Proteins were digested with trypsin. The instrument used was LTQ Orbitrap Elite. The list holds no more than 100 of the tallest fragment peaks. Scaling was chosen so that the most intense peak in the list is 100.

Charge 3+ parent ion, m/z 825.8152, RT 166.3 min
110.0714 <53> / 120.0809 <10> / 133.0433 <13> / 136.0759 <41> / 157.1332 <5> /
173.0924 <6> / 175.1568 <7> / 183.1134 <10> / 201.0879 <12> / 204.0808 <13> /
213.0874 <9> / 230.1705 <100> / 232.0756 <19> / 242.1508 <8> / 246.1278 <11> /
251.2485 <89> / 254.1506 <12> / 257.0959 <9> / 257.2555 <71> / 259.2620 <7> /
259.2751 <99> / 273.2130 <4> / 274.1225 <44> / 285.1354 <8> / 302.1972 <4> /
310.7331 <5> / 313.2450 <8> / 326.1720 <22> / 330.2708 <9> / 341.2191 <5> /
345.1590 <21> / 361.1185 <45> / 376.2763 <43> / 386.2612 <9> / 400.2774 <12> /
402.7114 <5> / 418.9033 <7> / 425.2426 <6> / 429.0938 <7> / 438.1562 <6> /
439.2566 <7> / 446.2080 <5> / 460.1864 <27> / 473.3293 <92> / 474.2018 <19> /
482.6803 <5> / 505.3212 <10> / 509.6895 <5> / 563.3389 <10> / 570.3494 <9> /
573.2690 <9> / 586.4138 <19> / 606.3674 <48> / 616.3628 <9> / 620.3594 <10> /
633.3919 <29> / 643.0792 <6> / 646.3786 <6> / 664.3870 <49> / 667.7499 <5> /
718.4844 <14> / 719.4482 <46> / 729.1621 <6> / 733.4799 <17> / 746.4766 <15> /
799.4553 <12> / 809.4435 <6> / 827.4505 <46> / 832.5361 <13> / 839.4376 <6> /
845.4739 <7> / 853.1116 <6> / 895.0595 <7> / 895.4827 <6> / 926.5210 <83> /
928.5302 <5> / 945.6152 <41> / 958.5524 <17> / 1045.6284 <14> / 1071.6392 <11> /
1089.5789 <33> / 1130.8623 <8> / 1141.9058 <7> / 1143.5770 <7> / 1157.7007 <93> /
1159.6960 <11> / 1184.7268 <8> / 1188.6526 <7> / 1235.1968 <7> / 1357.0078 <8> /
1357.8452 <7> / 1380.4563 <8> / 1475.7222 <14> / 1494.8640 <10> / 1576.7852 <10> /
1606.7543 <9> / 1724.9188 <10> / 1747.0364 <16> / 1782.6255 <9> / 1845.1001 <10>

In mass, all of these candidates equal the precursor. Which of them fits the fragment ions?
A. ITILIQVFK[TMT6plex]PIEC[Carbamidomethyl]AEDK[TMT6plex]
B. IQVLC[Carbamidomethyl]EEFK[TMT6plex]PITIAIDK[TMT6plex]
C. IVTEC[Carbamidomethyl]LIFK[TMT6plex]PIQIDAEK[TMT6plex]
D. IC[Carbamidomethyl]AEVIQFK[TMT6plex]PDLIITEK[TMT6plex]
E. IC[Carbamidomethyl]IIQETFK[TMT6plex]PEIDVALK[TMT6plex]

Answer: D, IC[Carbamidomethyl]AEVIQFK[TMT6plex]PDLIITEK[TMT6plex]. Compare the matched b and y ions: 1 for A, 3 for B, 3 for C, 11 for D and 2 for E.

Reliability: 99%
Peak annotations: 376.2763 = y1 +K[TMT6plex] | 505.3212 = y2 +E | 606.3674 = y3 +T | 719.4482 = y4 +I | 832.5361 = y5 +I | 945.6152 = y6 +L | 1157.7007 = y8 +PD | 274.1225 = b2 +IC[Carbamidomethyl] | 345.1590 = b3 +A | 474.2018 = b4 +E | 573.2690 = b5 +V | 570.3494 = y8-H2O 2+ | 246.1278 = a2 | 446.2080 = a4 | 326.1720 = PDL internal | 341.2191 = VIQ internal | 361.1185 = C[Carbamidomethyl]AE internal | 439.2566 = PDLI internal | 460.1864 = C[Carbamidomethyl]AEV internal | 633.3919 = QFK[TMT6plex] internal | 746.4766 = IQFK[TMT6plex] internal | 120.0809 = Imm-F | 133.0433 = Imm-C(cam) | 230.1705 = intact tag